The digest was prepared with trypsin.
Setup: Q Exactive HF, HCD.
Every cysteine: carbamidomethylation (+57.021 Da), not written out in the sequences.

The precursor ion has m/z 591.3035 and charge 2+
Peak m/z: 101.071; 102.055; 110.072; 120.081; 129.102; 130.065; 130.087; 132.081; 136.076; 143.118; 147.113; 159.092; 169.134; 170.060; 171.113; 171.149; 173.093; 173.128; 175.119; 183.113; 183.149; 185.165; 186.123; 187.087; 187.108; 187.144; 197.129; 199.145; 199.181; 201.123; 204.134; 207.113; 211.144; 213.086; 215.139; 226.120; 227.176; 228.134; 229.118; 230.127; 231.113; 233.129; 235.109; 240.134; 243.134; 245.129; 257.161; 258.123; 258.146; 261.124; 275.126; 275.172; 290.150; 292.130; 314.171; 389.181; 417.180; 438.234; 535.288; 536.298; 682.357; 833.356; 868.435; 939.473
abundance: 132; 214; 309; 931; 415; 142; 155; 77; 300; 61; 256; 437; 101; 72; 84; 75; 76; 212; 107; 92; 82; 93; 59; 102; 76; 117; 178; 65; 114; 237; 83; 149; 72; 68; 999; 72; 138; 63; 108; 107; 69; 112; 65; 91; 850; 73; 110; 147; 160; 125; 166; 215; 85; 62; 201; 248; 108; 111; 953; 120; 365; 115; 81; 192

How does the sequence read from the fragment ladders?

Charge 2+ and m/z 591.3035 put the neutral mass of the precursor at 1180.592 Da.

y series (read from the C-terminus; start 19.018, water plus a proton):
y1 147.113: +128.095 = K
y2 275.172: +128.059 = Q
y3 438.234: +163.062 = Y
y4 535.288: +97.054 = P
y5 682.357: +147.069 = F
y6 868.435: +186.078 = W
y7 939.473: +71.038 = A
From the final y ion to the full peptide (MH+): 242.13 = a mass that would fit E + L/I, or K + N

Reading the b ions from the N-terminus, with a proton (1.007) as the start:
b2 243.134: +242.127 = a mass that would fit E + L/I, or K + N
b3 314.171: +71.037 = A

The steps fix <242.127>AWFPYQK, where a mass stands for residues that they leave open.

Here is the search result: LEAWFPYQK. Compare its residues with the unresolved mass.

The gap of 242.127 is LE, calculated 242.127.
Peptide mass: 1180.592 Da (calculated).

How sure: secure
Peak identities:
m/z 101.071: Imm-Q
m/z 102.055: Imm-E
m/z 120.081: Imm-F
m/z 129.102: y1-18
m/z 130.087: y1-17
m/z 136.076: Imm-Y
m/z 147.113: y1
m/z 159.092: Imm-W
m/z 215.139: a2
m/z 230.127: int(AW-28)
m/z 233.129: int(PY-28)
m/z 243.134: b2
m/z 245.129: int(FP)
m/z 257.161: y2-18
m/z 258.123: int(AW)
m/z 258.146: y2-17
m/z 261.124: int(PY)
m/z 275.172: y2
m/z 292.130: int(YQ)
m/z 314.171: b3
m/z 389.181: int(PYQ)
m/z 438.234: y3
m/z 535.288: y4
m/z 682.357: y5
m/z 868.435: y6
m/z 939.473: y7